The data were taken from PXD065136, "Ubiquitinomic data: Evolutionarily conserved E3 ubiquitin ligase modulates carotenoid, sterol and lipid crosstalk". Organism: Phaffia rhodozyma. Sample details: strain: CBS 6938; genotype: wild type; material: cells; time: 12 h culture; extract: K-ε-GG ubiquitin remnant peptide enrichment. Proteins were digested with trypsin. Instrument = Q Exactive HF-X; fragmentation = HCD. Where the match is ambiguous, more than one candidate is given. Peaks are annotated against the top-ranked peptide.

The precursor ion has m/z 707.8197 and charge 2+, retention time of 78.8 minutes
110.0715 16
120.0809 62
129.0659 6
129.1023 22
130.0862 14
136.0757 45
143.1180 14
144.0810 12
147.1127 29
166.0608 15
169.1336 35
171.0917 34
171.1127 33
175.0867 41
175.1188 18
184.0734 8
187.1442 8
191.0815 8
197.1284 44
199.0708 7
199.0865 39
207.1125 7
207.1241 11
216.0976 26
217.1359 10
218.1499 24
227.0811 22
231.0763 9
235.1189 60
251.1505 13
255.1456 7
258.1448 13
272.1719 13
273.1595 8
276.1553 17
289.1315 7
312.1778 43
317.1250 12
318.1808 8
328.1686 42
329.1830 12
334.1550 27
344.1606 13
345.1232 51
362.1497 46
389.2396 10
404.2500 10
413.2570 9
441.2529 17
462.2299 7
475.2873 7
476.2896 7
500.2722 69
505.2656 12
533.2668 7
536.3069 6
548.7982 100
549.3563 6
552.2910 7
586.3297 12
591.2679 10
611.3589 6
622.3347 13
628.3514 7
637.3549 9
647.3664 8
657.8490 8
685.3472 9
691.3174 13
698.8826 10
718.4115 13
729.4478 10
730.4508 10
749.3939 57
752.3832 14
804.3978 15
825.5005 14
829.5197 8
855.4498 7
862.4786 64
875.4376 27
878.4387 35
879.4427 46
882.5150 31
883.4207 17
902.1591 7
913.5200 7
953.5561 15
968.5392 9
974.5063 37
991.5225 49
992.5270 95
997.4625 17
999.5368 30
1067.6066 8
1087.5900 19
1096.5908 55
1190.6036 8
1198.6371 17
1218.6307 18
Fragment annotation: y1 147.1127, y2 276.1553, y3 389.2396, y4 536.3069, y5 637.3549, y6 752.3832, y7 883.4207, y8 997.4625, b2 216.0976, y1-18 129.1023, y1-17 130.0862, y2-18 258.1448, y9-18(2+) 591.2679, b2-17 199.0708, Imm-F 120.0809
Assignment: TNW[+15.9949]NMDTFIEK
Match probability: 45%
Other possibilities: TNWNM[+15.9949]DTFIEK (45%)
The doubt is over which residue is modified.
Protein: GMP synthase [glutamine-hydrolyzing] (A0A0F7SW37)
Species: Phaffia rhodozyma
Precursor neutral mass: 1413.625 Da
Likely co-fragmented peptide: VAFPHLYNSLPR [z=2] - b2 171.1127, y1 175.1188, y2 272.1719, b3 318.1808, b5 552.2910, y5 586.3297, y6 749.3939, y7 862.4786, y8 999.5368, y9 1096.5908